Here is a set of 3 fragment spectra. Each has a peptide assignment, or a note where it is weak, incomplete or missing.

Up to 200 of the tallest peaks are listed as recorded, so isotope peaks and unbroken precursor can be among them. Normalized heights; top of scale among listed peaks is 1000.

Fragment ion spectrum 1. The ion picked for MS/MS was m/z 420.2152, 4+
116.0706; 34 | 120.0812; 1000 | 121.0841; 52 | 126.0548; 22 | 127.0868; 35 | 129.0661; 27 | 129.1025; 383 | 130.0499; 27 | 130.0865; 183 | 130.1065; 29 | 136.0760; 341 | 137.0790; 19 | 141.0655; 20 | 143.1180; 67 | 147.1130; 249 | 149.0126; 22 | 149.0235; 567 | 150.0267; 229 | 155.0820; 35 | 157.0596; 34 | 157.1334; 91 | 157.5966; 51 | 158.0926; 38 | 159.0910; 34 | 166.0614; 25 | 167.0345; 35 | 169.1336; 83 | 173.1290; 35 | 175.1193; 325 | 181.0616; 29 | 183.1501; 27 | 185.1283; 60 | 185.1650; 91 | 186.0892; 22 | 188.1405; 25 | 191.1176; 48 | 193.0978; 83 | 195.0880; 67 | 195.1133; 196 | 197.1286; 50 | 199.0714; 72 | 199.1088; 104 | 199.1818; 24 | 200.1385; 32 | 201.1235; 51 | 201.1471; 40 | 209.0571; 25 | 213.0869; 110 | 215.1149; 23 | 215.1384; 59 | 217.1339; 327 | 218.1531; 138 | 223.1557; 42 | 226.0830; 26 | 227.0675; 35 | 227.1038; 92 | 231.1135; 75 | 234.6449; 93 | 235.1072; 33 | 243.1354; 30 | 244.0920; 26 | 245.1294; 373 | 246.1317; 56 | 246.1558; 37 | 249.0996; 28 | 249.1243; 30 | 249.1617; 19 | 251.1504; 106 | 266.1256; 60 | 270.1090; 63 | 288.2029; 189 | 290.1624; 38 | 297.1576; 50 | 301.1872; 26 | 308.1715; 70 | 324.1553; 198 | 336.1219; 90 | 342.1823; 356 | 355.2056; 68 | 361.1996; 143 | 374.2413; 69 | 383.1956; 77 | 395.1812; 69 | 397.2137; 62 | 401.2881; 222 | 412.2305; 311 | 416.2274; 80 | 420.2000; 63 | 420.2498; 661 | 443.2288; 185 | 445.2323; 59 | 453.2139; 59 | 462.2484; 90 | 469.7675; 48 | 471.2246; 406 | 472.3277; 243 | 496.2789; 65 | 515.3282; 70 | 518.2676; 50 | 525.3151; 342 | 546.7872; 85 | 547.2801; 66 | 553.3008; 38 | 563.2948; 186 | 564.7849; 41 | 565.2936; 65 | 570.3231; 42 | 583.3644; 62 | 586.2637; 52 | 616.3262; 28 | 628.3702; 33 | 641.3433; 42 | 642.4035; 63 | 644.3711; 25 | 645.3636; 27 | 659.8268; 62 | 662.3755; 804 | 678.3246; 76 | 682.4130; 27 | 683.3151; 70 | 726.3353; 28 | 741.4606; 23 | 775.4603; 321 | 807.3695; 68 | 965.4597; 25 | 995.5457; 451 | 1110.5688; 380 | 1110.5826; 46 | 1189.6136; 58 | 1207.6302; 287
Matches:
- FPPEPN[+0.9840]GYLHIGHAK [98%]
Mods: deamidation on N6; Chemical formula: C79H112N20O21; Theoretical neutral mass: 1676.8311 Da; Error: +0.4 ppm
Identified fragments: 120.0812 [imm F], 121.0841 [imm F isotope], 129.1025 [y1-H2O], 130.0865 [y1-NH3], 130.1065 [y1-H2O isotope], 136.0760 [imm Y], 137.0790 [imm Y isotope], 147.1130 [y1], 195.0880 [int GH], 195.1133 [int PP], 199.1088 [int PE-CO], 200.1385 [y2-H2O], 201.1235 [y2-NH3], 213.0869 [int PN[+0.9840]], 217.1339 [a2], 218.1531 [y2], 223.1557 [int LH-CO], 227.1038 [int PE], 245.1294 [b2], 246.1317 [b2 isotope], 251.1504 [int LH], 266.1256 [int GHA], 270.1090 [int PN[+0.9840]G], 308.1715 [int HIG], 324.1553 [int PPE], 336.1219 [int N[+0.9840]GY], 342.1823 [b3], 355.2056 [y3], 412.2305 [y4], 443.2288 [a4], 445.2323 [int HIGH], 453.2139 [b4-H2O], 469.7675 [y8 2+], 471.2246 [b4], 525.3151 [y5], 547.2801 [y10-NH3 2+], 659.8268 [y12-H2O 2+], 662.3755 [y6], 683.3151 [int PN[+0.9840]GYLH], 775.4603 [y7], 995.5457 [y9], 1110.5688 [y10], 1207.6302 [y11]

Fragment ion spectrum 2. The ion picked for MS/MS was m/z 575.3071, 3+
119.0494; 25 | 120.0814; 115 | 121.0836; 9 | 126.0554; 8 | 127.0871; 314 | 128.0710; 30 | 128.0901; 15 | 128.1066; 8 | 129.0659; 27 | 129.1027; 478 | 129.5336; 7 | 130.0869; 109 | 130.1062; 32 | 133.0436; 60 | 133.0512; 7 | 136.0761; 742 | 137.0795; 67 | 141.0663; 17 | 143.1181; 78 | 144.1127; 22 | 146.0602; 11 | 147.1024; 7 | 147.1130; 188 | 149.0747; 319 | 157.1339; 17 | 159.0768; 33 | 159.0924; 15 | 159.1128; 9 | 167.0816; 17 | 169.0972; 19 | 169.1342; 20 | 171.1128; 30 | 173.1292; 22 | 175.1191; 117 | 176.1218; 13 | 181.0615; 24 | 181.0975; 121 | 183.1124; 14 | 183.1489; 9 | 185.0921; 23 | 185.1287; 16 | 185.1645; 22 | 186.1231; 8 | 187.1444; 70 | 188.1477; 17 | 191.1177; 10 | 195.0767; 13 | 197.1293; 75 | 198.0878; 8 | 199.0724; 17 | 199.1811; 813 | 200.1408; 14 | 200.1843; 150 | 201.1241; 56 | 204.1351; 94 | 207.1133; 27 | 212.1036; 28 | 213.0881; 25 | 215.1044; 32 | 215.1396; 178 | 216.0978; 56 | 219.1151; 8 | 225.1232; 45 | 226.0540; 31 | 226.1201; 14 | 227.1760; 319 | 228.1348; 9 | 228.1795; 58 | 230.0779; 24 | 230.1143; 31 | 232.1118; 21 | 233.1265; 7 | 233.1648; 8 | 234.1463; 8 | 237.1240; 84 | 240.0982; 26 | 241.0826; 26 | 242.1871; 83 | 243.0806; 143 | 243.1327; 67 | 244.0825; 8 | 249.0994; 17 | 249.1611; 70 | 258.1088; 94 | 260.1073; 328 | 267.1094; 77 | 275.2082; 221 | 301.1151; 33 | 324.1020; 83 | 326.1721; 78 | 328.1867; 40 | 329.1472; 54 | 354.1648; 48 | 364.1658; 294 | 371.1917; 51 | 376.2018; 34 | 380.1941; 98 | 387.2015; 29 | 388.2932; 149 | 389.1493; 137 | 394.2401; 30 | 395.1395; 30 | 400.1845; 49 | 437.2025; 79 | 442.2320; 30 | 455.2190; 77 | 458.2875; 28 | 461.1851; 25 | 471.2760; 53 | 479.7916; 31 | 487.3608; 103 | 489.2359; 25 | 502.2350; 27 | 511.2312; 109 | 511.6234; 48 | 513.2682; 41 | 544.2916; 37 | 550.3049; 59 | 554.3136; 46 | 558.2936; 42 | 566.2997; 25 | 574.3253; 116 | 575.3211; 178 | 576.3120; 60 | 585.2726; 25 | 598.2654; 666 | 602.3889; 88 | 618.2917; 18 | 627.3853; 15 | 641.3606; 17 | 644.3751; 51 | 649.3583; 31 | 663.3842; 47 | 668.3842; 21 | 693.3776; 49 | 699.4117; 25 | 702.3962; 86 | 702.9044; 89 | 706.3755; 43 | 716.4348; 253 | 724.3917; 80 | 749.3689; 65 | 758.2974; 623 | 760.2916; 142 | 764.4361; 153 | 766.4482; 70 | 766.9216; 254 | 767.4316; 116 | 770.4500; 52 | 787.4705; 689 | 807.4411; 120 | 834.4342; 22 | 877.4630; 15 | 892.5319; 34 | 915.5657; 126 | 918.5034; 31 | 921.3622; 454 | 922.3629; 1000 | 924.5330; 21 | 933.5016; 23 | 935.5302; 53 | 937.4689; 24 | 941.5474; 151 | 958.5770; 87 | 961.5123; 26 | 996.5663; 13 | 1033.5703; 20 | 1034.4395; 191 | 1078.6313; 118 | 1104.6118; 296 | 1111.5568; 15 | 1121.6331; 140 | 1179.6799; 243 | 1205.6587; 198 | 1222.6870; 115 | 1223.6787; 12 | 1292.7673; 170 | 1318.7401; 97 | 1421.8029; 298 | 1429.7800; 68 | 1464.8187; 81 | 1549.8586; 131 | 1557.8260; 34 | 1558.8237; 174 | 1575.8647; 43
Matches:
- MQELTYK[+43.0058]ANDVLKK [90%]
Mods: carbamylation on K7; Chemical formula: C75H126N20O24S; Theoretical neutral mass: 1722.8975 Da; Error: +1.2 ppm
Identified fragments: 129.1027 [y1-H2O], 130.0869 [y1-NH3], 130.1062 [y1-H2O isotope], 136.0761 [imm Y], 137.0795 [imm Y isotope], 147.1130 [y1], 232.1118 [a2], 243.0806 [b2-NH3], 244.0825 [b2-NH3 isotope], 260.1073 [b2], 275.2082 [y2], 301.1151 [int AND], 328.1867 [int DVL], 329.1472 [int NDV], 371.1917 [int QEL], 388.2932 [y3], 389.1493 [b3], 394.2401 [y7 2+], 400.1845 [int ANDV], 442.2320 [int NDVL], 471.2760 [y8-NH3 2+], 479.7916 [y8 2+], 487.3608 [y4], 502.2350 [b4], 585.2726 [b5-H2O], 602.3889 [y5], 668.3842 [y11 2+], 699.4117 [y6-NH3], 716.4348 [y6], 724.3917 [y12-NH3 2+], 770.4500 [y7-NH3], 787.4705 [y7], 941.5474 [y8-NH3], 958.5770 [y8], 1104.6118 [y9-NH3], 1121.6331 [y9], 1205.6587 [y10-NH3], 1222.6870 [y10], 1318.7401 [y11-NH3], 1464.8187 [y12], 1575.8647 [y13-NH3]

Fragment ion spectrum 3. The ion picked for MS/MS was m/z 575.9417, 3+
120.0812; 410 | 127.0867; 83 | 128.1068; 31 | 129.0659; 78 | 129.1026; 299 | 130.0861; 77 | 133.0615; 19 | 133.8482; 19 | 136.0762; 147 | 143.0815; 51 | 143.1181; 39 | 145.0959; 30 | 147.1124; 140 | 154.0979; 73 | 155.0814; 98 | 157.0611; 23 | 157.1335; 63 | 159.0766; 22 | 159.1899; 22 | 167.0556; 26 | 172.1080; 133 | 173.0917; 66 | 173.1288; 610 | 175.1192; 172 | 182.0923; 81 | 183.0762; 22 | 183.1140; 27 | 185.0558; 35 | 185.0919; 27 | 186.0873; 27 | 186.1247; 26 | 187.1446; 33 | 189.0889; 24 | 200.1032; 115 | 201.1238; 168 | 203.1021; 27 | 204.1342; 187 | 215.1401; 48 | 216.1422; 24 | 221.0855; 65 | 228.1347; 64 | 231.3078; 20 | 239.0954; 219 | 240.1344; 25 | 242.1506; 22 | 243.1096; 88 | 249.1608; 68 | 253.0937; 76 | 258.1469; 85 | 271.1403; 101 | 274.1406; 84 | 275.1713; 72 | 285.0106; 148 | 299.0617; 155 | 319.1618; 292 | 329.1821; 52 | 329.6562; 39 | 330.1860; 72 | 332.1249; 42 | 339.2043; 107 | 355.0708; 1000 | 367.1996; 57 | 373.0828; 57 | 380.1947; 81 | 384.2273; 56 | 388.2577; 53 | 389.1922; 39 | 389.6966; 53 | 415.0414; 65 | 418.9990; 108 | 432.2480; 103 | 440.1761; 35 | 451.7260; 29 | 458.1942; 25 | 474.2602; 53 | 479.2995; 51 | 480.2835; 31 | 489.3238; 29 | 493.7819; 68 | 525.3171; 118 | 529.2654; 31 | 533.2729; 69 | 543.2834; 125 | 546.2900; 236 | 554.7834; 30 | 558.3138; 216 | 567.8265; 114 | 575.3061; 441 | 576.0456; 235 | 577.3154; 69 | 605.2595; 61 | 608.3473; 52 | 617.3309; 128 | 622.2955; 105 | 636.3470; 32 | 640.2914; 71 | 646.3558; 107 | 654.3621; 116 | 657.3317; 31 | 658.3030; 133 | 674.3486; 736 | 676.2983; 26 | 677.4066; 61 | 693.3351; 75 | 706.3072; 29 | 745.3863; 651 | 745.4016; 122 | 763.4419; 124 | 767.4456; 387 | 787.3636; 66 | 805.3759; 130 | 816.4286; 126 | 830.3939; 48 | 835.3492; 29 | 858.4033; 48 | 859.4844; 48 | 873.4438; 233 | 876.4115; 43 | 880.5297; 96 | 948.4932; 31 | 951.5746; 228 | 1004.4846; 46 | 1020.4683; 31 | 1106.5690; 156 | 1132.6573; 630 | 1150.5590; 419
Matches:
- [+57.0215]-TVATMSDFAAGANIDGK [40%]
- TVATMSD[+57.0215]FAAGANIDGK [10%]
- TVATM[+57.0215]SDFAAGANIDGK [10%]
The peaks do not settle the modification site.
Identified fragments under the best match: 120.0812 [imm F], 129.1026 [y1-H2O], 130.0861 [y1-NH3], 147.1124 [y1], 159.0766 [b1], 186.1247 [y2-H2O], 200.1032 [int AAG], 204.1342 [y2], 240.1344 [b2-H2O], 243.1096 [int GAN], 258.1469 [b2], 271.1403 [int AAGA], 319.1618 [y3], 329.1821 [b3], 432.2480 [y4], 529.2654 [y5-NH3], 546.2900 [y5], 617.3309 [y6], 640.2914 [y13-NH3 2+], 657.3317 [y7-NH3], 674.3486 [y7], 745.3863 [y8], 816.4286 [y9]

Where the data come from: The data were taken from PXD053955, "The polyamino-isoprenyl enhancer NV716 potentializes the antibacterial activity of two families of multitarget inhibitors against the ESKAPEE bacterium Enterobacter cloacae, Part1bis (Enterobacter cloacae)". The sample was prepared from Enterobacter cloacae. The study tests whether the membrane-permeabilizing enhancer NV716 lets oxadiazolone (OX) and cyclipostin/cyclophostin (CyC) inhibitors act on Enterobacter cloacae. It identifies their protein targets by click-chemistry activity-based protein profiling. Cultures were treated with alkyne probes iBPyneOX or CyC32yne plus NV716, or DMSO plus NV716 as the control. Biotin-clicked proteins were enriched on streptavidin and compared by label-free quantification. enzyme=trypsin. Instrument: Q Exactive Plus. These are deconvoluted peaks, so an ion of higher charge, the precursor included, can appear at its 1+ m/z.